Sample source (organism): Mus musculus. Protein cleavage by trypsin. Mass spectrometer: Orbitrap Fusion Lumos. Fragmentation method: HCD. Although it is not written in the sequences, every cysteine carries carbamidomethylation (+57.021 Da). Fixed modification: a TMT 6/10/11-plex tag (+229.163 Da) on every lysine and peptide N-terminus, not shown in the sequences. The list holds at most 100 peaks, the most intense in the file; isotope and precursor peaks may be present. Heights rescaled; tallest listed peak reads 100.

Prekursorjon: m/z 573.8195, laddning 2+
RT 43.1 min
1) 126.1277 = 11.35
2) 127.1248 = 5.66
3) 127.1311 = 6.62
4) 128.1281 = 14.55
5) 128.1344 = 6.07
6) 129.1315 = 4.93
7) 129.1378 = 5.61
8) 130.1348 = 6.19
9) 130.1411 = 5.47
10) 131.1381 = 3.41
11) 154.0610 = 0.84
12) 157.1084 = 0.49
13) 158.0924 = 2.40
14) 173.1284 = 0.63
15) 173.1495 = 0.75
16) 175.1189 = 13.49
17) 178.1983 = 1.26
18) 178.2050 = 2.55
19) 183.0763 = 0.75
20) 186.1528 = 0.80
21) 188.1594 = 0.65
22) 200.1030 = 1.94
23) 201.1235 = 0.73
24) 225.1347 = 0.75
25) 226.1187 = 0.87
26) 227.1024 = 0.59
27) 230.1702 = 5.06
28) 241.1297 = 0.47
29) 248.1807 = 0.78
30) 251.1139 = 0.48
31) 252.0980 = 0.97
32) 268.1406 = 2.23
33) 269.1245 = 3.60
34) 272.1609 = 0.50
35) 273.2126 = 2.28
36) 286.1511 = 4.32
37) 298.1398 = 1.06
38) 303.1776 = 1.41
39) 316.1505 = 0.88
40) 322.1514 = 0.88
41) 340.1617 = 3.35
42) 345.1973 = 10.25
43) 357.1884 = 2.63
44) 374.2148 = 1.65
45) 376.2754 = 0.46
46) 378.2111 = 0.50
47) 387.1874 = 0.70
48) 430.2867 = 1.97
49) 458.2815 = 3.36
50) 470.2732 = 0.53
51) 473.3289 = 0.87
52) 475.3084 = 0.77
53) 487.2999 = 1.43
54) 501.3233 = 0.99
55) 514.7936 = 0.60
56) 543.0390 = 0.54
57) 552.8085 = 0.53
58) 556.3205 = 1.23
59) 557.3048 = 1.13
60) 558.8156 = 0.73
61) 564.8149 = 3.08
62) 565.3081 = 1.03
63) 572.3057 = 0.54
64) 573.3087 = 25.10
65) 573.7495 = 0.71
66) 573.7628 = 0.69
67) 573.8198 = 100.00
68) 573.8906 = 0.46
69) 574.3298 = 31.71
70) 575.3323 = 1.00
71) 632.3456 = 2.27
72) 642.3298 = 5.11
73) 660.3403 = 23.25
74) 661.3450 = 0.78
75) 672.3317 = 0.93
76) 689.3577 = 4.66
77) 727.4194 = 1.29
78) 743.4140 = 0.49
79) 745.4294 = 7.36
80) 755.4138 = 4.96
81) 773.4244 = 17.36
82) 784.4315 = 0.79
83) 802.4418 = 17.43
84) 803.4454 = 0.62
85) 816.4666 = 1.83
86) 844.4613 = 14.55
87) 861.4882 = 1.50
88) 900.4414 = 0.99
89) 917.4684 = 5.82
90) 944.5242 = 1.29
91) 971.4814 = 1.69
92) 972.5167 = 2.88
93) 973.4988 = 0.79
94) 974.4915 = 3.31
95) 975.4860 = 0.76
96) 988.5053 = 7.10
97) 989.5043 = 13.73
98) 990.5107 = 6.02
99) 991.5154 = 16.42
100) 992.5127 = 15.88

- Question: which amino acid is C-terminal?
  The residue is arginine (R).

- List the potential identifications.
  #1 DIDSLAQR, probability 99%

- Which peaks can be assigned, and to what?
  126.1277: reporter, 127.1248: reporter, 127.1311: reporter, 128.1281: reporter, 128.1344: reporter, 129.1315: reporter, 129.1378: reporter, 130.1348: reporter, 130.1411: reporter, 131.1381: reporter, 157.1084: y1-H2O, 158.0924: y1-NH3, 173.1284: internal SL-CO, 175.1189: y1, 200.1030: internal AQ, 201.1235: internal SL, 230.1702: cleaved tag, 272.1609: internal SLA, 286.1511: y2-NH3, 298.1398: internal IDS-H2O, 303.1776: y2, 316.1505: internal IDS, 345.1973: b1, 357.1884: y3-NH3, 374.2148: y3, 387.1874: internal DSLA, 430.2867: a2, 458.2815: b2, 470.2732: y4-NH3, 487.2999: y4, 556.3205: y5-H2O, 557.3048: y5-NH3, 564.8149: precursor-H2O 2+, 565.3081: precursor-NH3 2+, 573.8198: precursor 2+, 632.3456: a4, 642.3298: b4-H2O, 660.3403: b4, 661.3450: b4 13C, 672.3317: y6-NH3, 689.3577: y6, 745.4294: a5, 755.4138: b5-H2O, 773.4244: b5, 784.4315: y7-H2O, 802.4418: y7, 803.4454: y7 13C, 816.4666: a6, 844.4613: b6, 944.5242: a7, 972.5167: b7

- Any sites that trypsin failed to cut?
  It has none.